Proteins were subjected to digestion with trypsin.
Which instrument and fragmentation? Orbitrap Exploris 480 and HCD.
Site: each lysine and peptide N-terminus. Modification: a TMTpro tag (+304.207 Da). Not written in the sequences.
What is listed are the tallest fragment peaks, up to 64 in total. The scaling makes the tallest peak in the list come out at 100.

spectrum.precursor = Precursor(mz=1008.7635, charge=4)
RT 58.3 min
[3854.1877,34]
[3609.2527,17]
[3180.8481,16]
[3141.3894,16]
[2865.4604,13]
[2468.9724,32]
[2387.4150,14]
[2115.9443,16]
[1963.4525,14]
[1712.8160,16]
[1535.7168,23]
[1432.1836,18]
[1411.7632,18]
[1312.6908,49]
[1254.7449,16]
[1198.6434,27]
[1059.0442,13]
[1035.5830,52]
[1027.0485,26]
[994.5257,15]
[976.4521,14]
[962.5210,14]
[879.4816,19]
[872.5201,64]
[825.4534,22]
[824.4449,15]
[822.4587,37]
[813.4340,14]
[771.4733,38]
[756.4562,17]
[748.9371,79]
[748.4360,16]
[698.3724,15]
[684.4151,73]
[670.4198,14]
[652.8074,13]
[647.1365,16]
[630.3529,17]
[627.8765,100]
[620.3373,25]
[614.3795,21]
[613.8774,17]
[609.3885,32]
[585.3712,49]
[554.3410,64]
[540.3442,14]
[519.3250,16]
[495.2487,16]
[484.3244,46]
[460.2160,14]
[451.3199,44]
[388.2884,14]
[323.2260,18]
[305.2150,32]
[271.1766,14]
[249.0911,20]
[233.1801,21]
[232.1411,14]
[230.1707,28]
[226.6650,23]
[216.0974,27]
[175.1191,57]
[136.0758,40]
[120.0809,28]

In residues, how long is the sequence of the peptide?
It has 30 residues.

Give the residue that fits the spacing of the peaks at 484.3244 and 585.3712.
The separation is 101.0468, consistent with threonine (T) at residue mass 101.0477.

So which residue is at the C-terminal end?
Arginine, symbol R.

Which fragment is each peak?
120.0809,immonium F
136.0758,immonium Y
175.1191,y1+
216.0974,int(NT)
249.0911,int(TM(ox))
271.1766,y2-NH3+
305.2150,whole tag
484.3244,y4+
554.3410,b5++
585.3712,y5+
627.8765,b6++
684.4151,b7++
748.9371,b8++
771.4733,y7+
822.4587,b9++
872.5201,y8+
879.4816,b10++
994.5257,b12++
1035.5830,y9+
1059.0442,b13++
1198.6434,y10+
1254.7449,b6+
1312.6908,y11+
1411.7632,y12+

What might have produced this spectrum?
  GKNQAFIEM(ox)NTEEAANTM(ox)VNYYTSVTPVLR (confidence 99%)

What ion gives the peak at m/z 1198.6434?
The m/z 1198.6434 peak is y10+, meaning the last 10 residues (YYTSVTPVLR), charge 1+.